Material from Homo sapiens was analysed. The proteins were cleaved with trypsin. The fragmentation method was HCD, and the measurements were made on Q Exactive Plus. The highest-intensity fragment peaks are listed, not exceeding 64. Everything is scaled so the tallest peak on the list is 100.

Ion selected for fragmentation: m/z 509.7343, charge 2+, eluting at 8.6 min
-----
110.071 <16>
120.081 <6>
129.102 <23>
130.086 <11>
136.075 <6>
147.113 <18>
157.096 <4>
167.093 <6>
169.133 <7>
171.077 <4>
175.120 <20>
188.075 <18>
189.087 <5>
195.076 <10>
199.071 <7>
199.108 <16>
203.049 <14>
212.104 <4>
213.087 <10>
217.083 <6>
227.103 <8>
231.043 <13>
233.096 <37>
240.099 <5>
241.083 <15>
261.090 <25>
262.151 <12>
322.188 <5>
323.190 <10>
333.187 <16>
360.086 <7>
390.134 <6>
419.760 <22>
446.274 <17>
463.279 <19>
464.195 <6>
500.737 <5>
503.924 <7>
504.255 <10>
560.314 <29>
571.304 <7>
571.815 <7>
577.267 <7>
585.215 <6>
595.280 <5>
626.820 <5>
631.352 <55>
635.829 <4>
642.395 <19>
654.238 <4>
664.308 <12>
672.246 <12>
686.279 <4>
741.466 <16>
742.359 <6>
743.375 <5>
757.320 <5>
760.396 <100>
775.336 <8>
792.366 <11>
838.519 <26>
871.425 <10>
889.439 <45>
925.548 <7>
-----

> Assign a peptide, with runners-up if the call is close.
M[+15.9949]E[-18.0106]EANLASR
ID confidence: 0.90

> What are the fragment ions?
175.120 (y1), 195.076 (b2-64), 262.151 (y2), 333.187 (y3), 446.274 (y4), 500.737 (p-18(2+)), 560.314 (y5), 631.352 (y6), 686.279 (b6), 743.375 (y7-17), 757.320 (b7), 760.396 (y7), 871.425 (y8)

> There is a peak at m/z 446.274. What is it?
The identity of the m/z 446.274 peak is y4: the last 4 residues (LASR), charge 1+.